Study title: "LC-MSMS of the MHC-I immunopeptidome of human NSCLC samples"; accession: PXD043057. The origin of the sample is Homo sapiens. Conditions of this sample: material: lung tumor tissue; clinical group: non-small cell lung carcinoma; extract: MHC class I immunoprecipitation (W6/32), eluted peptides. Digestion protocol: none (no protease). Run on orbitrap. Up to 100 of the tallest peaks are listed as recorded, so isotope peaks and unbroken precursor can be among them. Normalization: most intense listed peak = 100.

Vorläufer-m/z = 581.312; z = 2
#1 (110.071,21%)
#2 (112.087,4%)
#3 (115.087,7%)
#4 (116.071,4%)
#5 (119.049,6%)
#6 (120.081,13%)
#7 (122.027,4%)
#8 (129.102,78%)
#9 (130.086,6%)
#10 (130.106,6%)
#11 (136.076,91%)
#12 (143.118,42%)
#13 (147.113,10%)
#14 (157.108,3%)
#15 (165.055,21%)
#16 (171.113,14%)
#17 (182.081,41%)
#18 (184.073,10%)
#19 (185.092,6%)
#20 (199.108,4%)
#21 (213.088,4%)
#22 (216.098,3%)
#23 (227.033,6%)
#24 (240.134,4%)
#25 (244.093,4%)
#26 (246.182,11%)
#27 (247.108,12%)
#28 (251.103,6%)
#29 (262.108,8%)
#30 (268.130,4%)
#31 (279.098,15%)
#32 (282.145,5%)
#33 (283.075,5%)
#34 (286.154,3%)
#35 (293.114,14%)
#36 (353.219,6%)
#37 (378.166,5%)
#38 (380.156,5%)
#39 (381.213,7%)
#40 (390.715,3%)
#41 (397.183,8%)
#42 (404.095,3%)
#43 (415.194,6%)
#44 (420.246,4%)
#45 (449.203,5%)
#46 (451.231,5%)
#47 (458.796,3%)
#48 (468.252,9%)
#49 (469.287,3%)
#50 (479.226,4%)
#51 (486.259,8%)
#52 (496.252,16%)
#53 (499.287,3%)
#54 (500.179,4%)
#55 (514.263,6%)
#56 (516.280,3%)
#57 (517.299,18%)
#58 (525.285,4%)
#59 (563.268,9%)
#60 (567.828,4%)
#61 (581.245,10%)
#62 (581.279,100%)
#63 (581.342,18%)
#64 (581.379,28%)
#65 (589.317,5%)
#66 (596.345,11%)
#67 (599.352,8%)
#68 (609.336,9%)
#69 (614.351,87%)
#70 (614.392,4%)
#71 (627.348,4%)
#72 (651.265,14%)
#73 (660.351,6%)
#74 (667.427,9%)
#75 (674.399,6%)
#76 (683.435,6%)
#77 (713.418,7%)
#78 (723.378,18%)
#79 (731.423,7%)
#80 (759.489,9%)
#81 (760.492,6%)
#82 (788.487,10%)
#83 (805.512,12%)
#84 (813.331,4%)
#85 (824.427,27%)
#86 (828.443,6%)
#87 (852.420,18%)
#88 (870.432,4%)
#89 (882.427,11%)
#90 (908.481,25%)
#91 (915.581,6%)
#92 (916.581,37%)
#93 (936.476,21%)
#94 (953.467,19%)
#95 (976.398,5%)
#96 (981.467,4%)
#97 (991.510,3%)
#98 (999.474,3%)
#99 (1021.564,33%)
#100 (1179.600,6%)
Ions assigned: imm(Y) (136.076), y6 (614.351), y1-H2O (129.102), a2 (143.118), y5 (517.299), b2 (171.113), y6-H2O (596.345), y1 (147.113), y7 (713.418), VPPS internal (381.213), y1-NH3 (130.086), y8 (828.443), y1-H2O isotope (130.106), PPS internal (282.145), b4 (449.203), VYD internal (378.166), y4 (420.246), y9 (991.510), y5-H2O (499.287)
Best candidate: AVYDVPPSVSK
Certainty: 98%
Bond coverage: 7 of 10 | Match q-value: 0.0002 | Source protein: Breast cancer anti-estrogen resistance protein 1 (BCAR1, P56945) | Protein positions: 304-314 | Stretches of unproven order: A1-V2, S8-S10